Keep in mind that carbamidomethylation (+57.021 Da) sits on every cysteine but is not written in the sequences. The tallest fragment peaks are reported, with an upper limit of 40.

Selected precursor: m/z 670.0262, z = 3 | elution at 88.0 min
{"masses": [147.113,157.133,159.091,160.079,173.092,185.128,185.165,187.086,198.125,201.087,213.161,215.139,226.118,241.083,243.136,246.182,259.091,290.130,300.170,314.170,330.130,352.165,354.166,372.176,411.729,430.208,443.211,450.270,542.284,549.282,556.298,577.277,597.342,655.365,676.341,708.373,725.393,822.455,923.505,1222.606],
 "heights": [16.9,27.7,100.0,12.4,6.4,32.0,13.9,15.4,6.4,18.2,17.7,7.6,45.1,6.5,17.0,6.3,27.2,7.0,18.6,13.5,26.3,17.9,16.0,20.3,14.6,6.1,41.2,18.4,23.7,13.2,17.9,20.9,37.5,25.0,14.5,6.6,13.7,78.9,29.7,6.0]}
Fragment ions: 147.113 y1; 157.133 a2; 159.091 immonium W; 173.092 internal AE-CO; 185.128 b2; 185.165 internal IV-CO; 198.125 internal PQ-CO; 201.087 internal AE; 213.161 internal IV; 215.139 internal EI-CO; 226.118 internal PQ; 241.083 internal EE-H2O; 243.136 internal EI; 246.182 y2; 259.091 internal EE; 300.170 internal IW; 314.170 b3; 330.130 internal AEE; 352.165 internal FGF; 354.166 internal EEI-H2O; 372.176 internal EEI; 411.729 y7^2; 430.208 internal PQFG; 443.211 b4; 450.270 y4; 556.298 b5; 577.277 internal PQFGF; 597.342 y5; 655.365 b6; 676.341 internal PQFGFV; 708.373 y6-NH3; 725.393 y6; 822.455 y7; 923.505 y8; 1222.606 y10-H2O
First choice: LAEEIVIWMTPQFGFVK, probability 0.99
Mods: none
Calculated mass: 2007.0540 Da
Precursor mass error: +1.4 ppm
Cleavages seen: 12 of 16
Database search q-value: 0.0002
Precursor neutral mass: 2007.057 Da

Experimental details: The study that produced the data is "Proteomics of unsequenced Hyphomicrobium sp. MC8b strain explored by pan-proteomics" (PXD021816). The sample is from Hyphomicrobium sp. MC8b. Experimental condition: strain: MC8b; material: cells; medium: mineral minimal medium; time: exponential phase; genome: PRJEB40967. Digestion: trypsin. Data were collected on Q Exactive HF.